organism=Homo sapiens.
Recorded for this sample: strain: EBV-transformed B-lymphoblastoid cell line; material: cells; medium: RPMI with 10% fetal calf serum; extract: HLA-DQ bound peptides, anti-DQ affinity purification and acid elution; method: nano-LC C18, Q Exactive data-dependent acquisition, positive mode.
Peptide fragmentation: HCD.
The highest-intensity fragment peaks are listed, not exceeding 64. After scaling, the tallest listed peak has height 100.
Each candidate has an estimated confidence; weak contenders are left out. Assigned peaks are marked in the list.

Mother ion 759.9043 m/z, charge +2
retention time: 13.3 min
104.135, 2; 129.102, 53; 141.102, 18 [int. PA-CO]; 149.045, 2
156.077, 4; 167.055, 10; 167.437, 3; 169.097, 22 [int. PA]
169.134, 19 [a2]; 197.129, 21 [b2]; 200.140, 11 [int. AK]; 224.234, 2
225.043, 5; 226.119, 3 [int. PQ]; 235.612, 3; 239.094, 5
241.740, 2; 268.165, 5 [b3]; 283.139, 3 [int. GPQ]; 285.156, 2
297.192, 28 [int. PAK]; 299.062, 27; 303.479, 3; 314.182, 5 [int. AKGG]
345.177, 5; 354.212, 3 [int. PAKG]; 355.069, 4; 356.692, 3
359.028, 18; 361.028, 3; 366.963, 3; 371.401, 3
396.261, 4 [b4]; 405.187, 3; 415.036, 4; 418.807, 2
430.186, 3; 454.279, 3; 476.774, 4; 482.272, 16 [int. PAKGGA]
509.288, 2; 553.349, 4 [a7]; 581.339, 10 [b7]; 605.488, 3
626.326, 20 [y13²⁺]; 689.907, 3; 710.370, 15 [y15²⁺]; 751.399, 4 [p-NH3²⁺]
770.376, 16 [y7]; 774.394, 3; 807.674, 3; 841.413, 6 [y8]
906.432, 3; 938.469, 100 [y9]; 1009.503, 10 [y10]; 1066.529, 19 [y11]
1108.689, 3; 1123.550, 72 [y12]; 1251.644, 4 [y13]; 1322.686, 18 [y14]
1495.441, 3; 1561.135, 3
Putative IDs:
1. VPAKGGAPAPSRGPQE: 0.99
Modified residues: none
Molecular formula: C65H107N21O21
Calculated mass: 1517.7950 Da
Measured neutral mass: 1517.794 Da